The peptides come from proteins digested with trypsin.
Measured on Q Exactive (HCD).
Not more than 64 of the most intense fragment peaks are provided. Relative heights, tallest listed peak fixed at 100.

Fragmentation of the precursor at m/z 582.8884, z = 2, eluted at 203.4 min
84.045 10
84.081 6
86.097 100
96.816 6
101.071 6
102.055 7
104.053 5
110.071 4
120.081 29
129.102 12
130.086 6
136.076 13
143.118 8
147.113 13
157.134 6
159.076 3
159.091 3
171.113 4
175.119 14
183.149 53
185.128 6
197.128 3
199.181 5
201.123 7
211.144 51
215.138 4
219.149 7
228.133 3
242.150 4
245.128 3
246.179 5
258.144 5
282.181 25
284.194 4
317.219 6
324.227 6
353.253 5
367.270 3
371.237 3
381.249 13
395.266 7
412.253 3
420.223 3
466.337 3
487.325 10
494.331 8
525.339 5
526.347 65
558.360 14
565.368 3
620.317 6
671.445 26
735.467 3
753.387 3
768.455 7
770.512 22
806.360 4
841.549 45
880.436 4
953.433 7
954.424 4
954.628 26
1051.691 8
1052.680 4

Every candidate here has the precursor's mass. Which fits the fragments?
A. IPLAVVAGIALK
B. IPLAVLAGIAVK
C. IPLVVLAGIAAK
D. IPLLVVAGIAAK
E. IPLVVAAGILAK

Choice B, IPLAVLAGIAVK. b and y ions matched to peaks: 11 for A, 16 for B, 7 for C, 7 for D and 7 for E.

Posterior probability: 99%
Assigned peaks: imm. K-17 (84.081), imm. L/I (86.097), y1-18 (129.102), y1-17 (130.086), int. AV-28 (143.118), y1 (147.113), int. LA-28 (157.134), int. AV (171.113), a2 (183.149), int. LA (185.128), b2 (211.144), int. LAG (242.150), y2 (246.179), int. PLA (282.181), int. LAV (284.194), y3 (317.219), b3 (324.227), a4 (367.270), int. PLAV (381.249), b4 (395.266), a5 (466.337), y5 (487.325), b5 (494.331), y11^2 (526.347), y6 (558.360), int. PLAVLA (565.368), y7 (671.445), b8 (735.467), y8 (770.512), y9 (841.549), y10 (954.628), y11 (1051.691)